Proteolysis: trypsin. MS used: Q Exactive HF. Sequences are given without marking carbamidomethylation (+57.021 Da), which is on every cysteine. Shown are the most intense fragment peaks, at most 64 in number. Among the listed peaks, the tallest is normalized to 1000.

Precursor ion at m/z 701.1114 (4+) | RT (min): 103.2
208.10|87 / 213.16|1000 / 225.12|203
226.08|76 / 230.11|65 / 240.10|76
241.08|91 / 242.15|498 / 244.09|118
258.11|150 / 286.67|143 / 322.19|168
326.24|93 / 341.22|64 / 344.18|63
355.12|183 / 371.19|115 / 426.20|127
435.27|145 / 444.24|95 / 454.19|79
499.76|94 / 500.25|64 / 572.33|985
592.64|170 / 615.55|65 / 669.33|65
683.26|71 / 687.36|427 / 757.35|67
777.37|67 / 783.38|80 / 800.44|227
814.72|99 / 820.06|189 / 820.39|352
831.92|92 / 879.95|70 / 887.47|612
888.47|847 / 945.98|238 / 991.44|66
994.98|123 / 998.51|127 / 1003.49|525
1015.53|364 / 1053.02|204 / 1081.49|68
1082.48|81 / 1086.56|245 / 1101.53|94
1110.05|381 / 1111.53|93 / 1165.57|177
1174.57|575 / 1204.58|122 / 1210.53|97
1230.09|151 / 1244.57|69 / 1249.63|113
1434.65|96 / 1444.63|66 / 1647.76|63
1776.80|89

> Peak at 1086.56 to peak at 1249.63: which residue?
The distance between the peaks is 163.07, which fits the residue mass of tyrosine (Y), 163.06.

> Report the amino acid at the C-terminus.
Arginine, R.

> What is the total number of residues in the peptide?
Its length is 23 residues.

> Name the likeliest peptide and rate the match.
1. IVLQENVDDLREQYAQSIDHIFR, 99%

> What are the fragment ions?
| m/z | ion |
|---|---|
| 213.16 | b2 |
| 226.08 | EN-H2O internal |
| 230.11 | QE-CO internal |
| 240.10 | QE-H2O internal |
| 242.15 | LQ internal |
| 244.09 | EN internal |
| 258.11 | QE internal |
| 286.67 | y4²⁺ |
| 322.19 | y2 |
| 326.24 | b3 |
| 341.22 | VLQ internal |
| 344.18 | y5²⁺ |
| 371.19 | LQE internal |
| 435.27 | y3 |
| 444.24 | y7²⁺ |
| 499.76 | y8-NH3²⁺ |
| 572.33 | y4 |
| 592.64 | y14³⁺ |
| 669.33 | y16³⁺ |
| 687.36 | y5 |
| 783.38 | y19³⁺ |
| 800.44 | y6 |
| 831.92 | y13²⁺ |
| 879.95 | y14-NH3²⁺ |
| 887.47 | y7 |
| 888.47 | y14²⁺ |
| 945.98 | y15²⁺ |
| 994.98 | y16-NH3²⁺ |
| 998.51 | y8-NH3 |
| 1003.49 | y16²⁺ |
| 1015.53 | y8 |
| 1053.02 | y17²⁺ |
| 1086.56 | y9 |
| 1101.53 | y18-NH3²⁺ |
| 1110.05 | y18²⁺ |
| 1165.57 | y19-H2O²⁺ |
| 1174.57 | y19²⁺ |
| 1230.09 | y20-NH3²⁺ |
| 1249.63 | y10 |

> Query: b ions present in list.
b2 and b3.

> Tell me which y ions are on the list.
y2, y3, y4, y5, y6, y7, y8, y9, y10, y13, y14, y15, y16, y17, y18 and y19.

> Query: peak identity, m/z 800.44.
The ion y6 gives the peak at m/z 800.44; it corresponds to the last 6 residues (IDHIFR), charge 1+.